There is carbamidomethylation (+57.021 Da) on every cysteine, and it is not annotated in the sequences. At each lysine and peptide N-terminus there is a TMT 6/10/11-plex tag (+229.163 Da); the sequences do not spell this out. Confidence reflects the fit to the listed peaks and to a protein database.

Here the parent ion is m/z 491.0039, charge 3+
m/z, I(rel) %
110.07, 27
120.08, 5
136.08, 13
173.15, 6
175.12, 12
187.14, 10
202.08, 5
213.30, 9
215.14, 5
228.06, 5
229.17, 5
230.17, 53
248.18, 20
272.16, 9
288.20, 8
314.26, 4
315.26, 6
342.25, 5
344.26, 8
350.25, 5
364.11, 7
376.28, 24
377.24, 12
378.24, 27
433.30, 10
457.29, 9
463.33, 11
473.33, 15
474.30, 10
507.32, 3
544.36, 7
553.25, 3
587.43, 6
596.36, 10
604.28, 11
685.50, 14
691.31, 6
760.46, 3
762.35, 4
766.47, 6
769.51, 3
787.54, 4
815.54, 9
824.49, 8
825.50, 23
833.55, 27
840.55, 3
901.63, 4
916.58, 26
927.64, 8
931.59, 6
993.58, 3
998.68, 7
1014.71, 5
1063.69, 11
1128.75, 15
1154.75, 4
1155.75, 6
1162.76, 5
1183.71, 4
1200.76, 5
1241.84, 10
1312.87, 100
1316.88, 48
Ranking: {"LNIKAPK": "30%", "LNLKAPK": "30%", "INIKAPK": "30%"}
These differ only by I and L, which have the same mass.
Observed mass: 1469.990 Da
Peak assignments (top candidate): 230.17 cleaved tag, 376.28 y1, 473.33 y2, 1128.75 y6, 457.29 b2, 927.64 b4, 998.68 b5, 544.36 y3, 315.26 a1, 1014.71 y5, 901.63 y4

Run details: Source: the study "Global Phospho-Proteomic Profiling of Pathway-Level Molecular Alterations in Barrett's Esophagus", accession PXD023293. Species: Homo sapiens. The sample: material: esophageal biopsy; multiplexed: Barrett's esophagus, paired adjacent normal and non-Barrett's control biopsies. Proteolysis: trypsin. Run on Q Exactive HF-X. Note that fragments of known charge are reported as if singly charged.